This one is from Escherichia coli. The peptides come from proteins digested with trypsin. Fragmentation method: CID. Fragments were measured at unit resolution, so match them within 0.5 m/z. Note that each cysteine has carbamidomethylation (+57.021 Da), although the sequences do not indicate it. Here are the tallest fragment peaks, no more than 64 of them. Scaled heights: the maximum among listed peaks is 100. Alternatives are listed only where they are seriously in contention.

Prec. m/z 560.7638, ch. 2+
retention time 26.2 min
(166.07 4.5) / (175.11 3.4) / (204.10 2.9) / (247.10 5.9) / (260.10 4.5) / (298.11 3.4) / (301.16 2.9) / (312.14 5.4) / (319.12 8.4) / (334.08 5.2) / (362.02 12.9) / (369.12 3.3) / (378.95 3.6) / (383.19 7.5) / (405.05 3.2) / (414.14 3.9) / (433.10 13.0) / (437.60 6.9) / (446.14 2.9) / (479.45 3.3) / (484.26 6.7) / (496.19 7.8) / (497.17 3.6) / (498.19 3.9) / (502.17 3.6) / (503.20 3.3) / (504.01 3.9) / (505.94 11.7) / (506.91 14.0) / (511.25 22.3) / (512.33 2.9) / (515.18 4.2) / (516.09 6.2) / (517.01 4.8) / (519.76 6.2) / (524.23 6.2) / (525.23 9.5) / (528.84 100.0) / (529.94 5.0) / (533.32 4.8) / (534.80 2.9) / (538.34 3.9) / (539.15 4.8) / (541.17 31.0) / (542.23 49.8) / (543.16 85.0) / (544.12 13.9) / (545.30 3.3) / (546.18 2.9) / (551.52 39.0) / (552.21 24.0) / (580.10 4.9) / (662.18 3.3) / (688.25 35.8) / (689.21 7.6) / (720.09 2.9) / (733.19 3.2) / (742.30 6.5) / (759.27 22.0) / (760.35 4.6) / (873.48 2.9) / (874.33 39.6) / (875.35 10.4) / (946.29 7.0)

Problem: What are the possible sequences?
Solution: {"VM[+15.9949]DAFGTAHR": "99%"}

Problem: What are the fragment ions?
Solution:
175.11,y1
312.14,y2
383.19,y3
484.26,y4
541.17,y5
688.25,y6
759.27,y7
874.33,y8
437.60,y8++
511.25,y9++
247.10,b2
362.02,b3
433.10,b4
580.10,b5
946.29,b9
524.23,y5-NH3
742.30,y7-NH3
334.08,a3
405.05,a4
551.52,p-H2O++
689.21,y6 iso1
760.35,y7 iso1
875.35,y8 iso1

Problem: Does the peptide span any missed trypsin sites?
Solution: None present.